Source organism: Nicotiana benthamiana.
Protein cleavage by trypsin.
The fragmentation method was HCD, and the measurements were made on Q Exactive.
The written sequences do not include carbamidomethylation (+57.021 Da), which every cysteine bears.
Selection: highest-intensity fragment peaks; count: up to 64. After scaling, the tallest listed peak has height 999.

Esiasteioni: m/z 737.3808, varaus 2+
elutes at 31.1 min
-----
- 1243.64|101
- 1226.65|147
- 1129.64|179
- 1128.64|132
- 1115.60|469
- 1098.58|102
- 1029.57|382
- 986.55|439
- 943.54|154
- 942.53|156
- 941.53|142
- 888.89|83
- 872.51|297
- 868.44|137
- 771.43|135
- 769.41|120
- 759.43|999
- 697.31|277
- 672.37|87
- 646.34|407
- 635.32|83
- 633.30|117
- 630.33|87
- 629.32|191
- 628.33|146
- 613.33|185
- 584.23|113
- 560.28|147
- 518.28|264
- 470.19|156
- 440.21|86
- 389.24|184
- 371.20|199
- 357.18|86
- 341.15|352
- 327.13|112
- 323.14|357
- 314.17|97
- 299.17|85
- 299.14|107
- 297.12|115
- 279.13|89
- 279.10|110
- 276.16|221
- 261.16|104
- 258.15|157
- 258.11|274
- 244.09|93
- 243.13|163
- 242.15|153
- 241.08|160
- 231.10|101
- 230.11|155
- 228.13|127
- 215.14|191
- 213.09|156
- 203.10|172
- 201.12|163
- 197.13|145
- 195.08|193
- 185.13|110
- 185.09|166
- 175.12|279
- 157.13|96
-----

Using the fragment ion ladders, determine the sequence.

Since the precursor at m/z 737.3808 has charge 2+, its neutral mass is 1472.747 Da.

y ions read from the C-terminal end; the starting point is water plus a proton (19.018):
y2 276.16: +257.14 = tentatively E + K, or R + T, order unknown
y3 389.24: +113.08 = L/I
y4 518.28: +129.04 = E
y5 646.34: +128.06 = Q
y6 759.43: +113.09 = L/I
y7 872.51: +113.08 = L/I
y8 986.55: +114.04 = N
y9 1115.60: +129.05 = E
y10 1243.64: +128.04 = Q
Beyond the last y ion, up to the whole peptide (MH+): 230.11 = tentatively M + V, order unknown

These singly charged ions give only part of the sequence: {230.11}QENLLQEL{257.14}. L = Leu or Ile.

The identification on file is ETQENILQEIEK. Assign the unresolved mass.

230.11 = ET (calculated 230.090)
257.14 = EK (calculated 257.138)
Calculated mass 1472.736 Da; observed 1472.747 Da.

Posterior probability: 0.90
Annotation: 203.10 is a2+, 213.09 is b2-H2O+, 215.14 is int(EI-CO), 228.13 is int(NI), 230.11 is int(TQ), 231.10 is b2+, 242.15 is int(LQ), 243.13 is int(EI), 244.09 is int(EN), 258.11 is int(QE), 258.15 is y2-H2O+, 276.16 is y2+, 341.15 is b3-H2O+, 357.18 is int(ENI), 371.20 is int(LQE), 389.24 is y3+, 470.19 is b4-H2O+, 518.28 is y4+, 584.23 is b5-H2O+, 613.33 is y10-H2O++, 628.33 is y5-H2O+, 629.32 is y5-NH3+, 646.34 is y5+, 697.31 is b6-H2O+, 759.43 is y6+, 872.51 is y7+, 986.55 is y8+, 1098.58 is y9-NH3+, 1115.60 is y9+, 1226.65 is y10-NH3+, 1243.64 is y10+